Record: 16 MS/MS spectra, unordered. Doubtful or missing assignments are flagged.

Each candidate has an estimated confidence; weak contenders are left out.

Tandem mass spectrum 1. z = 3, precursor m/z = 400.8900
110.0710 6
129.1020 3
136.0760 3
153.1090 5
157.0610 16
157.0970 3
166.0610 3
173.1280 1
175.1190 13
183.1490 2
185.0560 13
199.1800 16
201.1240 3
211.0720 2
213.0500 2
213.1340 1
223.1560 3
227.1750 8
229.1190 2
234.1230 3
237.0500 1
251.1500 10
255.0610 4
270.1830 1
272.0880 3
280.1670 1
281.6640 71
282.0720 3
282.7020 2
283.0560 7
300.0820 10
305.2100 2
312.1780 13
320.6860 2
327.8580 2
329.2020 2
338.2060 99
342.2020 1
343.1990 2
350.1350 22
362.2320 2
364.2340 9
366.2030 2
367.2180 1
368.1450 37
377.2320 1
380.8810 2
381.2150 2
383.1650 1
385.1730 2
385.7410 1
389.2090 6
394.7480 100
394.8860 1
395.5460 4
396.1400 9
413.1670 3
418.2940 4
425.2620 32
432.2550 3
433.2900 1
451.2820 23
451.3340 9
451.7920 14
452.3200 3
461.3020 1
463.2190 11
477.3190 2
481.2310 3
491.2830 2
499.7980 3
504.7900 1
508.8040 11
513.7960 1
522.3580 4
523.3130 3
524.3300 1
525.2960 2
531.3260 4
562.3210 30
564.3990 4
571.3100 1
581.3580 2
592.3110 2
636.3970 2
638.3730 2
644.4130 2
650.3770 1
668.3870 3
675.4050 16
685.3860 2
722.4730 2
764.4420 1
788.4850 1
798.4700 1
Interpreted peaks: no assignments
Rank 1: not identified

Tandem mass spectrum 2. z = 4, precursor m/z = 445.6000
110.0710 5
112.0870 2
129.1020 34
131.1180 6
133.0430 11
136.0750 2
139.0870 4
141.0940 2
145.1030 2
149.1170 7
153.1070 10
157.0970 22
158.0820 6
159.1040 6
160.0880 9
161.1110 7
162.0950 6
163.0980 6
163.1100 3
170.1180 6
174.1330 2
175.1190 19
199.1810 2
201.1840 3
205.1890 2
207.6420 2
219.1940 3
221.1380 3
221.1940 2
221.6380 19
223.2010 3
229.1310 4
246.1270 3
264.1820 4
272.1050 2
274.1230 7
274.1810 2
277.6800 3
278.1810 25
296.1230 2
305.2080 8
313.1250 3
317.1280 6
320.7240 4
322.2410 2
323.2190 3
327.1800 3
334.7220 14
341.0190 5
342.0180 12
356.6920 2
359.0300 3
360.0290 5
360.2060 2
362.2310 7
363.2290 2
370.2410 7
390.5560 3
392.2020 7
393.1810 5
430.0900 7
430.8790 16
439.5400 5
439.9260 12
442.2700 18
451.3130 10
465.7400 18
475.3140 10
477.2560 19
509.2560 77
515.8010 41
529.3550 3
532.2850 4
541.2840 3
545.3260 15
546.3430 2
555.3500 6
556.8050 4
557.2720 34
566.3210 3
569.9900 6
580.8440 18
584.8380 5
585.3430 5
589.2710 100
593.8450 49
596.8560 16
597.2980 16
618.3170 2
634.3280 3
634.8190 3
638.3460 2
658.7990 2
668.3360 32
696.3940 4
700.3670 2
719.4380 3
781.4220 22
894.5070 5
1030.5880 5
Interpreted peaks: no assignments
Rank 1: no confident match

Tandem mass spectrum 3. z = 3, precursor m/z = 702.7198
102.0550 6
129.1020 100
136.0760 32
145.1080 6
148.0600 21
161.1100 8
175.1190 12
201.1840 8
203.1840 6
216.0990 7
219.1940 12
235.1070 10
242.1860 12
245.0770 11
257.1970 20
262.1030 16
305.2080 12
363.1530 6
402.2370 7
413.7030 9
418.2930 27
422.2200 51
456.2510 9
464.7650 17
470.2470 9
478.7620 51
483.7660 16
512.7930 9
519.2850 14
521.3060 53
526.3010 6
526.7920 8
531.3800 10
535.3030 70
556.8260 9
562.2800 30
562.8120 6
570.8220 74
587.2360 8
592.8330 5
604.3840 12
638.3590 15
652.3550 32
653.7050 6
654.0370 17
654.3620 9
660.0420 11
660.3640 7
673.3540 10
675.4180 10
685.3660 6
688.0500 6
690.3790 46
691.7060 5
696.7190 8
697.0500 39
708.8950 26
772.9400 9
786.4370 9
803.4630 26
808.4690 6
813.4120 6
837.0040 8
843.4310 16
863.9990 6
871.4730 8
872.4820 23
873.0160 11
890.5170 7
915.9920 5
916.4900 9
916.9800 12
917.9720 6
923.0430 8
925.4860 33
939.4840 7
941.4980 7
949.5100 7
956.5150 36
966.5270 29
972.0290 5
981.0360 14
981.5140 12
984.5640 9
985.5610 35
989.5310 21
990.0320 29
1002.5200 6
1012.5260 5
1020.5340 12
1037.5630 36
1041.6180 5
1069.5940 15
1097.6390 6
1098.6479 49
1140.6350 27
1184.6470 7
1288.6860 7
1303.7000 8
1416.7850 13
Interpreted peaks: no assignments
Rank 1: unidentified

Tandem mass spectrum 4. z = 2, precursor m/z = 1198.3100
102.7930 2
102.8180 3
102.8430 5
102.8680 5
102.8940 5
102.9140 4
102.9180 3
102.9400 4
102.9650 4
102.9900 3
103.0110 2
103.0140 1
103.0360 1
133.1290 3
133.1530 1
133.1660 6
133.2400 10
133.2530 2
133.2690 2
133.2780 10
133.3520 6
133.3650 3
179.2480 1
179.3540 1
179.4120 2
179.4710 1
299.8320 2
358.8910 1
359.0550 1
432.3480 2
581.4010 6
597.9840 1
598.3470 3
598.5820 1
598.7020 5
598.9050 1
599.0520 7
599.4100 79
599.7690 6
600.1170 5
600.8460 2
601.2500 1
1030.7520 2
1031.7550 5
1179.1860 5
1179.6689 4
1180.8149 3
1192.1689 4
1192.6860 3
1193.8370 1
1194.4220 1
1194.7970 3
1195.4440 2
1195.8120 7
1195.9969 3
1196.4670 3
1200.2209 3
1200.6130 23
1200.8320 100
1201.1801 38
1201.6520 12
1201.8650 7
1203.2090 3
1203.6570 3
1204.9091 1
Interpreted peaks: no assignments
Rank 1: not identified

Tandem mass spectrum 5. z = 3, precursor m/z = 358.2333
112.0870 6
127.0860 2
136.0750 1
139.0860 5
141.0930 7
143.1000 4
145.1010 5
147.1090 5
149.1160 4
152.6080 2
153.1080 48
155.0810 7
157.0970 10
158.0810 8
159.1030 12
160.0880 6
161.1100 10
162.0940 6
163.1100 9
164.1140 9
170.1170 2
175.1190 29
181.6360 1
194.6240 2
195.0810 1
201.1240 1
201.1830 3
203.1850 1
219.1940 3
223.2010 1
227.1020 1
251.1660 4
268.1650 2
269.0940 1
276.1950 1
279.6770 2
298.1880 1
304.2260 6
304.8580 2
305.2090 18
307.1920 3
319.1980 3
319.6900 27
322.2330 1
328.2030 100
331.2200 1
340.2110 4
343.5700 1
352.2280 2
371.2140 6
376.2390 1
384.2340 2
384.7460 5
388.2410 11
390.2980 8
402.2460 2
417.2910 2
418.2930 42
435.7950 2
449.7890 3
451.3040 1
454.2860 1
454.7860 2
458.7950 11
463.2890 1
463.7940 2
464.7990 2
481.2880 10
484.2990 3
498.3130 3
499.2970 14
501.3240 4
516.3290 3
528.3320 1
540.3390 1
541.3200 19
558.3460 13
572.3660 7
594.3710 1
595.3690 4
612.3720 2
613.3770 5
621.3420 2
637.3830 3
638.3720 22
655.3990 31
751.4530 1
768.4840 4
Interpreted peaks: y6++ at 328.2030 | b1 at 418.2930 | y6 at 655.3990 | y1 at 175.1190 | y6-NH3++ at 319.6900 | y6-NH3 at 638.3720 | y5-NH3 at 541.3200 | y5 at 558.3460 | y3 at 388.2410 | internal PGIGR at 481.2880 | a1 at 390.2980 | internal PG at 155.0810 | b3 at 572.3660 | imm R-NH3 at 112.0870 | y3-NH3 at 371.2140 | y4++ at 251.1660 | y4 at 501.3240 | y4-NH3 at 484.2990 | b6++ at 449.7890 | y5++ at 279.6770 | internal PG-CO at 127.0860 | internal GIGR at 384.2340 | precursor-H2O+++ at 352.2280 | internal PGI at 268.1650 | y3++ at 194.6240 | y2 at 331.2200
Rank 1: [iTRAQ8plex]-IPGIGRR
Estimated confidence: 0.85
Could also be: [iTRAQ8plex]-LPGLGRR, probability 0.10

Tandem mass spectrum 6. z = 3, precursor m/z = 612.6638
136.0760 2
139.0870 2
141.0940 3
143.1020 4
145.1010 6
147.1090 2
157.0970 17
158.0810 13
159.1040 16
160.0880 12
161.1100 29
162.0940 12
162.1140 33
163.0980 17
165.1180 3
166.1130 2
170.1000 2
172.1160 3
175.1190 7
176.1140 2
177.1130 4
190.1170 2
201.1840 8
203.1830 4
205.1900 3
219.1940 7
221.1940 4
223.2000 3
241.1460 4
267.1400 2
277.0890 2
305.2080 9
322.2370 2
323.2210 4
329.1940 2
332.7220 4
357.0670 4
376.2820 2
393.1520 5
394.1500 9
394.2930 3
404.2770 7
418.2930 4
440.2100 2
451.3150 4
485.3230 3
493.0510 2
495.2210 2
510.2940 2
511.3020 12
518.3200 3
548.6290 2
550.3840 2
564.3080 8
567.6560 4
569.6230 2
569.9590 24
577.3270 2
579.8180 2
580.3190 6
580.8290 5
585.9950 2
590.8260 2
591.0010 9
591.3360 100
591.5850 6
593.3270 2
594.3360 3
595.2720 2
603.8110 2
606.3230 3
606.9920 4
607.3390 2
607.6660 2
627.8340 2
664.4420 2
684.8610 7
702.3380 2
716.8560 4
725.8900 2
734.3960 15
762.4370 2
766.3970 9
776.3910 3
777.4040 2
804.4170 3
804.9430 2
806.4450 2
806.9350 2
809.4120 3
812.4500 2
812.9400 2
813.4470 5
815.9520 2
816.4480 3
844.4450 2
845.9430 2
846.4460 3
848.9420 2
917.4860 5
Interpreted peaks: no assignments
Rank 1: no confident match

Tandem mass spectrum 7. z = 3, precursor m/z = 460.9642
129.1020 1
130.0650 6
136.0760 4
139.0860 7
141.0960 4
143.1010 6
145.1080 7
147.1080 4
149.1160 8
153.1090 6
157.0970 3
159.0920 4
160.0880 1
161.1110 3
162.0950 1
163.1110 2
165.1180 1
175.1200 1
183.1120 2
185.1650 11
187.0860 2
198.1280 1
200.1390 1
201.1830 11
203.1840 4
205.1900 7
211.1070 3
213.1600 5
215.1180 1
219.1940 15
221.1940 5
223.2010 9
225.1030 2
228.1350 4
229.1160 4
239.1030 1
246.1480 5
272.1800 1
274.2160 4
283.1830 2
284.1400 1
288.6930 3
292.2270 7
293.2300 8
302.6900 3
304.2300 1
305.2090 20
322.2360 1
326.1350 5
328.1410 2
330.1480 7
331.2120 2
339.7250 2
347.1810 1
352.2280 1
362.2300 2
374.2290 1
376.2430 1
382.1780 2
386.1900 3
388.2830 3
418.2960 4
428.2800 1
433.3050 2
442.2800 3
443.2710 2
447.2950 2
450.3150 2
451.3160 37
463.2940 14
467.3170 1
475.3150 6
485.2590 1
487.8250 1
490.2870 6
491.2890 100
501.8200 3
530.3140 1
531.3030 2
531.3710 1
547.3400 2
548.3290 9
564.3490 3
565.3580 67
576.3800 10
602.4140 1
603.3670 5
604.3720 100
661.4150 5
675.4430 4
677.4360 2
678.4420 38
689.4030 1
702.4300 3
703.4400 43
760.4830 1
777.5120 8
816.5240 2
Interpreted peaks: y2 at 565.3580 | y3 at 678.4420 | y1 at 451.3160 | cleaved tag at 305.2090 | internal VI-CO at 185.1650 | y2-NH3 at 548.3290 | y4 at 777.5120 | y3-NH3 at 661.4150 | internal VI at 213.1600 | internal IN at 228.1350 | b1 at 418.2960 | y3++ at 339.7250 | y2++ at 283.1830 | y1-H2O at 433.3050 | y3-NH3++ at 331.2120 | internal IN-CO at 200.1390 | y4-NH3 at 760.4830
Rank 1: [iTRAQ8plex]-LDAVINK[iTRAQ8plex]
Estimated confidence: 0.55
Could also be: anything else, probability 0.45

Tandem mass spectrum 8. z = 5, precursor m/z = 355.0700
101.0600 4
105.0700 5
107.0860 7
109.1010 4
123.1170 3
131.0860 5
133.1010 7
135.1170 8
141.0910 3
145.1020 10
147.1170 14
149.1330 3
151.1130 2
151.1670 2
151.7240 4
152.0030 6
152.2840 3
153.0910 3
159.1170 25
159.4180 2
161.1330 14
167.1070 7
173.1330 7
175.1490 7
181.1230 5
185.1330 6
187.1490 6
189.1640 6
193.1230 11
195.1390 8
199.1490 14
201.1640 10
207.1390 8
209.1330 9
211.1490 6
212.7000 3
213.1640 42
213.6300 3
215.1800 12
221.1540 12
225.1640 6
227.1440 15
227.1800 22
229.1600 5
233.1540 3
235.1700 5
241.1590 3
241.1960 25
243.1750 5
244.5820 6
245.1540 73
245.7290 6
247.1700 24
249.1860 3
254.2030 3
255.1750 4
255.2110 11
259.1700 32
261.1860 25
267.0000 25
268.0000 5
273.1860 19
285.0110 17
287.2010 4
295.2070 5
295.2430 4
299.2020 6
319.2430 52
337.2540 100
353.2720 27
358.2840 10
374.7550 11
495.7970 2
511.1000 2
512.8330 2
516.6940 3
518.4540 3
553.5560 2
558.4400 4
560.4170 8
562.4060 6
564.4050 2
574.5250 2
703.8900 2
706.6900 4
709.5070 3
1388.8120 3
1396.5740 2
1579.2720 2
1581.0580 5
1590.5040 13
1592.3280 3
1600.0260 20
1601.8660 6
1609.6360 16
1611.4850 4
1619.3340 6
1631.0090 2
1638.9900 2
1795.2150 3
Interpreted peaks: no assignments
Rank 1: no confident match

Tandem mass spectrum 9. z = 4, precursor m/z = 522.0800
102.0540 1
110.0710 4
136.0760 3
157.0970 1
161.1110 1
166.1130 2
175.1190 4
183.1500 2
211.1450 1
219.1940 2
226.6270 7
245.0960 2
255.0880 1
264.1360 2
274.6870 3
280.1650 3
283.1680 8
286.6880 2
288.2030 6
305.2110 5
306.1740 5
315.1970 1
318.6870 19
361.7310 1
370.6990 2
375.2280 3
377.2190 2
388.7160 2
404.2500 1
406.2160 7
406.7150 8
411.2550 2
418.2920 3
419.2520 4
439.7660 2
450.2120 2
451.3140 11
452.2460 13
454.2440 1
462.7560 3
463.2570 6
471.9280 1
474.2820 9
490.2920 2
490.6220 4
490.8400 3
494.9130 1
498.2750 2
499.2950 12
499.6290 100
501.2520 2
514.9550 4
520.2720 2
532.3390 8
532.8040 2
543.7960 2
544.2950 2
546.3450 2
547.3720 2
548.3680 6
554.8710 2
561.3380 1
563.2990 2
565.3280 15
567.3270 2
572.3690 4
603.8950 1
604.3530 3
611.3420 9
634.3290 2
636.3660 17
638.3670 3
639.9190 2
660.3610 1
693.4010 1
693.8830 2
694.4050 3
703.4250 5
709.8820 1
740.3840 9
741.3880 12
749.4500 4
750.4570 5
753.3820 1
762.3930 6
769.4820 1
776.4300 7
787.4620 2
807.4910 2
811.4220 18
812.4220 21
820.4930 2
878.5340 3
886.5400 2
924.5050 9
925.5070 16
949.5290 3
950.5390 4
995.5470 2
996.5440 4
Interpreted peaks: y1 at 451.3140 | y2 at 548.3680 | cleaved tag at 305.2110 | b3 at 694.4050 | b5 at 878.5340 | b1 at 418.2920 | y2++ at 274.6870 | y3++ at 490.8400 | y6++ at 639.9190 | b4 at 807.4910 | y4-NH3++ at 546.3450 | y4++ at 554.8710 | imm E at 102.0540 | b8++ at 769.4820
Rank 1: [iTRAQ8plex]-LFELAVQK[iTRAQ8plex]PK[iTRAQ8plex]
Estimated confidence: 0.90

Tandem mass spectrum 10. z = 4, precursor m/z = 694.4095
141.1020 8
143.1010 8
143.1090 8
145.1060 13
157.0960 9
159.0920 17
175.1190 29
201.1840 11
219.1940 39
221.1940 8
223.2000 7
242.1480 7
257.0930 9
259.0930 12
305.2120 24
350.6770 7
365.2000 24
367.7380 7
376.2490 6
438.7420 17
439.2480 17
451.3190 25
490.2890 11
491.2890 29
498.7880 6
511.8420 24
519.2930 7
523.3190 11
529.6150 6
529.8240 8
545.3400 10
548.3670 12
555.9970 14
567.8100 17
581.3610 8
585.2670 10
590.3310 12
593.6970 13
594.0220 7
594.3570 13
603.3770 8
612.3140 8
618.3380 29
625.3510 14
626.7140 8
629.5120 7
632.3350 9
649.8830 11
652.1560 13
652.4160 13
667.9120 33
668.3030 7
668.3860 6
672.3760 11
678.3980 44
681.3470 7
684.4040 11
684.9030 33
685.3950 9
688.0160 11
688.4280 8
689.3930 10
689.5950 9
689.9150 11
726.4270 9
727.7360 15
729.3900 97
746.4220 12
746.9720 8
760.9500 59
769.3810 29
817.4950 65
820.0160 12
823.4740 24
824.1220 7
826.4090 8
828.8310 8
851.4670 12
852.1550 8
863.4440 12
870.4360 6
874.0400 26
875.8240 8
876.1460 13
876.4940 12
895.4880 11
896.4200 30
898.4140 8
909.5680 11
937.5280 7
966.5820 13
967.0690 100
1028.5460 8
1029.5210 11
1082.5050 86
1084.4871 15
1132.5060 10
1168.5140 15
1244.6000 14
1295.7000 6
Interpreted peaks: b13++ at 967.0690 | y7 at 729.3900 | b10++ at 817.4950 | b9++ at 760.9500 | b8++ at 667.9120 | y1 at 175.1190 | b11++ at 874.0400 | y7++ at 365.2000 | cleaved tag at 305.2120 | b4++ at 511.8420 | imm W at 159.0920 | precursor-H2O++++ at 689.9150 | b12++ at 909.5680 | y6 at 632.3350 | internal PSGAWL at 612.3140 | y10 at 1028.5460
Rank 1: [iTRAQ8plex]-TALK[iTRAQ8plex]PSGAWLLADIPSAPTTR
Estimated confidence: 0.90

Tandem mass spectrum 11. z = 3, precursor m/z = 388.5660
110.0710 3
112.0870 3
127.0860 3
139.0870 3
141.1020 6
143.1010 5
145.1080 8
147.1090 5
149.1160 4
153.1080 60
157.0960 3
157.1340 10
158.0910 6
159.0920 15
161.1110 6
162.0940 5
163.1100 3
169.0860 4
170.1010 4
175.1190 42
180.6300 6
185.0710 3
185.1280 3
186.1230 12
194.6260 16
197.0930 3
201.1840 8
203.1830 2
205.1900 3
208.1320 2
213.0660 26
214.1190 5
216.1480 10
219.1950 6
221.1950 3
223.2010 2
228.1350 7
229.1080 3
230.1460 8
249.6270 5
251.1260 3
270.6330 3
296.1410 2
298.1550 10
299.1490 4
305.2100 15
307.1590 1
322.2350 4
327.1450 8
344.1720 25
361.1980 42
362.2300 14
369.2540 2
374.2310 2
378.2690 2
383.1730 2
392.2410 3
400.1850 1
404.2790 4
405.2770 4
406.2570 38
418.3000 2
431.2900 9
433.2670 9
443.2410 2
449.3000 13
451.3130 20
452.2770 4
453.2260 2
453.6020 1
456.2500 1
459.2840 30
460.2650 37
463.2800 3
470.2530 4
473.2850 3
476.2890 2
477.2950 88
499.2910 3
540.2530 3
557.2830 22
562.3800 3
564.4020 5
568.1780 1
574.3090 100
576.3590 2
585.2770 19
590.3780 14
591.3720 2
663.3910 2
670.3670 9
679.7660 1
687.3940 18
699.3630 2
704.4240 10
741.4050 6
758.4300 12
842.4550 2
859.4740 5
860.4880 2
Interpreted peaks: y4 at 574.3090 | b2 at 477.2950 | y1 at 175.1190 | y2 at 361.1980 | b1 at 406.2570 | y3 at 460.2650 | b2-H2O at 459.2840 | y2-NH3 at 344.1720 | y4-NH3 at 557.2830 | y5 at 687.3940 | cleaved tag at 305.2100 | imm W at 159.0920 | b3 at 590.3780 | a2 at 449.3000 | y6 at 758.4300 | internal NV-CO at 186.1230 | internal AL-CO at 157.1340 | b4 at 704.4240 | y5-NH3 at 670.3670 | internal LN at 228.1350 | y1-NH3 at 158.0910 | y6-NH3 at 741.4050 | internal NV at 214.1190 | a3 at 562.3800 | imm R-NH3 at 112.0870 | internal AL at 185.1280 | y3-NH3 at 443.2410 | a1 at 378.2690
Rank 1: [iTRAQ8plex]-TALNVWR
Estimated confidence: 0.95

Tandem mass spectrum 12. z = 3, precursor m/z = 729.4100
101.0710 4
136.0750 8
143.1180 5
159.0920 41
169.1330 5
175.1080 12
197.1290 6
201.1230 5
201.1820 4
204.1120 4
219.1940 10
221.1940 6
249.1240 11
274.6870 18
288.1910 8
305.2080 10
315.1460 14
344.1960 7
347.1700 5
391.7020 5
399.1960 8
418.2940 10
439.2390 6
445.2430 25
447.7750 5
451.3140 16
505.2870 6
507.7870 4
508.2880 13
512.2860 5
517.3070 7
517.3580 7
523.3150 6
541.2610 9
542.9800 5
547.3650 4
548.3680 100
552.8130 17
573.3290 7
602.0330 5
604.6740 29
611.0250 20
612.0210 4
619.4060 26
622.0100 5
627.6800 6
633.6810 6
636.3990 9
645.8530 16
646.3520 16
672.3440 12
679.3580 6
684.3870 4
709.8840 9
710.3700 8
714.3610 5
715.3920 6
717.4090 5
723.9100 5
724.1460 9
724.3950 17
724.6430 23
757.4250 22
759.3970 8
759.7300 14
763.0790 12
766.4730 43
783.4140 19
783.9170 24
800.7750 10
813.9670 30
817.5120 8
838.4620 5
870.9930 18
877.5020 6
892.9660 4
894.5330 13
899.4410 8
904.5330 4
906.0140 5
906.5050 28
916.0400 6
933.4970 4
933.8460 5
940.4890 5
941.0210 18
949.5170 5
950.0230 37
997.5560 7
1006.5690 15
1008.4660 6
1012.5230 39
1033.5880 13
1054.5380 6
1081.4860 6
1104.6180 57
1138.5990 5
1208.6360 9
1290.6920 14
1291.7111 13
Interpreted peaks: b12++ at 950.0230 | b9++ at 813.9670 | b11++ at 906.5050 | b8++ at 757.4250 | b12-H2O++ at 941.0210 | b10++ at 870.9930 | b13++ at 1006.5690 | y2 at 175.1080 | y3 at 288.1910 | b13-H2O++ at 997.5560 | imm Q at 101.0710
Rank 1: [iTRAQ8plex]-TQM[Oxidation]TIADK[iTRAQ8plex]LNASLGV
Estimated confidence: 0.40
Could also be: anything else, probability 0.60

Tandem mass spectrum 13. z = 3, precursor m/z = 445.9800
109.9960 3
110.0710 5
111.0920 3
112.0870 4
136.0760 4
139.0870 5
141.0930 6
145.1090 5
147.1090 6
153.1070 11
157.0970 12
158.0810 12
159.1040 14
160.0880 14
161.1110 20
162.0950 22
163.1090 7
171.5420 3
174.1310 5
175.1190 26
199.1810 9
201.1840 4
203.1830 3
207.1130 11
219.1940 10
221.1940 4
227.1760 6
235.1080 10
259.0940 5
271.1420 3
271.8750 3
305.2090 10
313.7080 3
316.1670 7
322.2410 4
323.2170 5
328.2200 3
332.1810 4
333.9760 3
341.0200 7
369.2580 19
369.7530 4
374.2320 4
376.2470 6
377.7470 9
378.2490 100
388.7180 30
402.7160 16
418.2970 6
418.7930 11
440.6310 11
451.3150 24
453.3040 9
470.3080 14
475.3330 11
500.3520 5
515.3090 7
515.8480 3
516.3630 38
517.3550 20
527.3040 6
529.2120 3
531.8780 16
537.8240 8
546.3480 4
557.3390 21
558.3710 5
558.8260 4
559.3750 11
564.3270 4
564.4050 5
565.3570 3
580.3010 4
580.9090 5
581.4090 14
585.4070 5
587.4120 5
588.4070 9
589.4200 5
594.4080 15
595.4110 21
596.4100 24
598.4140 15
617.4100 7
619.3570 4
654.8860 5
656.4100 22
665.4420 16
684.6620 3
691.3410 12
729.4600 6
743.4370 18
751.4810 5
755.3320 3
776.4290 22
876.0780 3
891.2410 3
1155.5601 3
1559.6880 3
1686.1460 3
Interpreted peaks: no assignments
Rank 1: no reliable match

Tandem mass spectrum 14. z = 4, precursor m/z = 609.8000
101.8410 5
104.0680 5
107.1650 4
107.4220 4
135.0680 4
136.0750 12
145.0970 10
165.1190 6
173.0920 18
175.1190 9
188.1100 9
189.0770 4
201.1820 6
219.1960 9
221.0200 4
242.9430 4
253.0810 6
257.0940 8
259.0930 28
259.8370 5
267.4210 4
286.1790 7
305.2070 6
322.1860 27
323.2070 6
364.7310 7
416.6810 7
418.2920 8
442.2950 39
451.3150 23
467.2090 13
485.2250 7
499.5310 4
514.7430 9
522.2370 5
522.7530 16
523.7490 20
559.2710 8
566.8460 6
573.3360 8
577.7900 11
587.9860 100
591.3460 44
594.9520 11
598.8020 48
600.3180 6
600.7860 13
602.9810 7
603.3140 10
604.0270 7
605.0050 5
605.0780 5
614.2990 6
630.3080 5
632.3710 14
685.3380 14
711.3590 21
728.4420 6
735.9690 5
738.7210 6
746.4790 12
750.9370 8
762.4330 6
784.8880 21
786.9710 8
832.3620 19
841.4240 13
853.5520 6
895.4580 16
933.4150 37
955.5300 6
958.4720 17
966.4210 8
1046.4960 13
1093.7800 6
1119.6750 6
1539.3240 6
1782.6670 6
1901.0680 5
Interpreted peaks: no assignments
Rank 1: no reliable match

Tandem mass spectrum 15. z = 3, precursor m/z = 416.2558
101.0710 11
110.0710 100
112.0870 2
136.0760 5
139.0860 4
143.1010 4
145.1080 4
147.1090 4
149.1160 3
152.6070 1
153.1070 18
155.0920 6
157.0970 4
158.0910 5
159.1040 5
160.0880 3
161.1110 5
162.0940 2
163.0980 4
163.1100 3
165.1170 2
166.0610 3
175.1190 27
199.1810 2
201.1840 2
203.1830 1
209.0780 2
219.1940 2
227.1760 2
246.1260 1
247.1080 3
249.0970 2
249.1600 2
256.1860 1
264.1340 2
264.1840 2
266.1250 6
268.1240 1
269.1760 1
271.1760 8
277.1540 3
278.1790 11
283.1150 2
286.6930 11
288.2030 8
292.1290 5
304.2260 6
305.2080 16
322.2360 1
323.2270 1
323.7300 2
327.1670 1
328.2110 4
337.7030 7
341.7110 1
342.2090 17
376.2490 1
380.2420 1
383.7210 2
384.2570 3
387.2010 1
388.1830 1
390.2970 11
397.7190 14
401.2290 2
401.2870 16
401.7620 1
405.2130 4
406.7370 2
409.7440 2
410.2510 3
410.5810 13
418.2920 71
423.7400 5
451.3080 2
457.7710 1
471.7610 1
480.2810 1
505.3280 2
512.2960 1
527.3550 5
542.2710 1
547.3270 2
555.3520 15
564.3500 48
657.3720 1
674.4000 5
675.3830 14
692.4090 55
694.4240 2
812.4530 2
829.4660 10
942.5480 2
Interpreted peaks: imm H at 110.0710 | b1 at 418.2920 | y5 at 692.4090 | y4 at 564.3500 | y1 at 175.1190 | b3++ at 342.2090 | y3 at 401.2870 | b2 at 555.3520 | y5-NH3 at 675.3830 | precursor-NH3+++ at 410.5810 | a1 at 390.2970 | imm Q at 101.0710 | b2++ at 278.1790 | y6 at 829.4660 | y2 at 288.2030 | y2-NH3 at 271.1760 | internal HQ at 266.1250 | b4++ at 423.7400 | imm Y at 136.0760 | a2 at 527.3550 | internal QY at 292.1290 | y1-NH3 at 158.0910 | internal QYL at 405.2130 | internal YL at 277.1540 | precursor-H2O+++ at 410.2510 | y3-NH3 at 384.2570 | internal QY-CO at 264.1340 | b5-NH3 at 942.5480 | internal LI-CO at 199.1810 | internal YL-CO at 249.1600 | y4-NH3 at 547.3270 | imm R-NH3 at 112.0870 | y6-NH3 at 812.4530 | internal LI at 227.1760 | internal HQYL at 542.2710 | b2-H2O++ at 269.1760 | b5++ at 480.2810
Rank 1: [iTRAQ8plex]-IHQYLIR
Estimated confidence: 0.95

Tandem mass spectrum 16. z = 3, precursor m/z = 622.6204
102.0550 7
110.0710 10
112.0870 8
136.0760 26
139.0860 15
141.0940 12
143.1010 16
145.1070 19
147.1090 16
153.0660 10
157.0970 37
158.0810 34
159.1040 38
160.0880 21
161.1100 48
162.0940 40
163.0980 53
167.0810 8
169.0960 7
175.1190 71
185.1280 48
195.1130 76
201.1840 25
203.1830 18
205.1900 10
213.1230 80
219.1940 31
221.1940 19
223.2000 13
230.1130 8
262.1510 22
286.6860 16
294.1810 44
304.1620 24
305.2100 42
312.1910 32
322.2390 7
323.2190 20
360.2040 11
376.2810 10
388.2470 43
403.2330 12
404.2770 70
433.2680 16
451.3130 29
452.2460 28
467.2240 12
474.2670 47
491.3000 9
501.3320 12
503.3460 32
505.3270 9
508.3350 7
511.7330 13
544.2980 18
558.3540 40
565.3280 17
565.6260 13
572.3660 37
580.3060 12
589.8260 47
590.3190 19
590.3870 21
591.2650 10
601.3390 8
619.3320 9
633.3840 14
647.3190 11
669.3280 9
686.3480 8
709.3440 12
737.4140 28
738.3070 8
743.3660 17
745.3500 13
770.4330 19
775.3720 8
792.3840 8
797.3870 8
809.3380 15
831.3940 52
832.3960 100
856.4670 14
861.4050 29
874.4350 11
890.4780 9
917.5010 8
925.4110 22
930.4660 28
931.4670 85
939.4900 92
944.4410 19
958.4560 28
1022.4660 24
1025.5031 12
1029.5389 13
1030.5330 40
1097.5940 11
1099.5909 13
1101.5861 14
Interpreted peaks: y1 at 175.1190 | cleaved tag at 305.2100 | b1 at 452.2460 | imm Y at 136.0760 | y2 at 304.1620 | b6 at 944.4410 | y7 at 809.3380 | y5 at 591.2650 | imm R-NH3 at 112.0870 | y6 at 738.3070 | imm E at 102.0550
Rank 1: [iTRAQ8plex]-M[Oxidation]GNYSAIAM[Oxidation]TADER
Estimated confidence: 0.35
Could also be: anything else, probability 0.65

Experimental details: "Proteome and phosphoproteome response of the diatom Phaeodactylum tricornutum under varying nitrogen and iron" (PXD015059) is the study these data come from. Sample origin: Phaeodactylum tricornutum. Cleavage enzyme: trypsin. Acquisition was done on LTQ Orbitrap Velos.